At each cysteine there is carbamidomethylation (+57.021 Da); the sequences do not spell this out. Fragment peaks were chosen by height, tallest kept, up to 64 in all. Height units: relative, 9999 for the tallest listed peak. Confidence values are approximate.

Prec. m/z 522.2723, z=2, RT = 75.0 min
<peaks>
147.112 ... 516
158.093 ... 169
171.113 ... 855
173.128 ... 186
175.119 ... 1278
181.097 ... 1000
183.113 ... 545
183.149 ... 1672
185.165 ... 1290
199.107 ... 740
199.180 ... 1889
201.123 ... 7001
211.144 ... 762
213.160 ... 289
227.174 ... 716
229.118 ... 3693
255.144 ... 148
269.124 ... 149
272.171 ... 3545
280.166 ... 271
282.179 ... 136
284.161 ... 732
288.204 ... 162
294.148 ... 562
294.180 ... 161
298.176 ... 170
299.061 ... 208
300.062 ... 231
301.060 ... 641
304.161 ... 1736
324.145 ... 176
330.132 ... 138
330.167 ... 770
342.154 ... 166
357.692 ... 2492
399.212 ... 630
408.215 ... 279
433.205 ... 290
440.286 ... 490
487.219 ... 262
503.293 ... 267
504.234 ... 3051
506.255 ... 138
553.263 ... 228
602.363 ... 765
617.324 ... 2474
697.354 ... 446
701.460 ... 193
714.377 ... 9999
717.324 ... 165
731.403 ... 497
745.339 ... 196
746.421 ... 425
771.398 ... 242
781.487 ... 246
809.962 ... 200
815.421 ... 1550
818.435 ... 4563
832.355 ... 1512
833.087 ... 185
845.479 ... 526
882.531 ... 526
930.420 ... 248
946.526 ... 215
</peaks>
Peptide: DLTPIAEER
Assignment confidence: 0.99
PTMs: none
Elemental formula: C44H74N12O17
Calculated monoisotopic mass: 1042.5295 Da
Mass error: +0.5 ppm
Matched intensity: 58%
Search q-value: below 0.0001
Protein match: Putative formyltransferase (Bd1681, Q6MMF2)
Position in protein: 44-52
Organism: Bdellovibrio bacteriovorus
Neutral mass: 1042.530 Da
Order taken from the database: D1-L2, I5-A6
Identified fragments: {"158.093": "y1-NH3+", "171.113": "int. TP-CO", "175.119": "y1+", "181.097": "int. TP-H2O", "183.149": "int. PI-CO", "199.107": "int. TP", "201.123": "a2+", "211.144": "int. PI", "229.118": "b2+", "282.179": "int. PIA", "304.161": "y2+", "330.167": "b3+", "357.692": "y6++", "399.212": "y7-H2O++", "408.215": "y7++", "433.205": "y3+", "487.219": "y4-NH3+", "617.324": "y5+", "697.354": "y6-NH3+", "714.377": "y6+", "815.421": "y7+"}
Probable co-eluting peptide: LISEVQSLR, charge 2, m/z 522.81; its peaks: b2+ 227.174, y2+ 288.204, y4+ 503.293, y5+ 602.363, y6+ 731.403, y7+ 818.435

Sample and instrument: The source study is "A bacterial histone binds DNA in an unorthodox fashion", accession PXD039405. Sample details: organism: Bdellovibrio bacteriovorus; material: cells; extract: whole cell extract; method: Q Exactive, HCD, 120 min gradient. The digest was prepared with trypsin. Method used for fragmentation: HCD.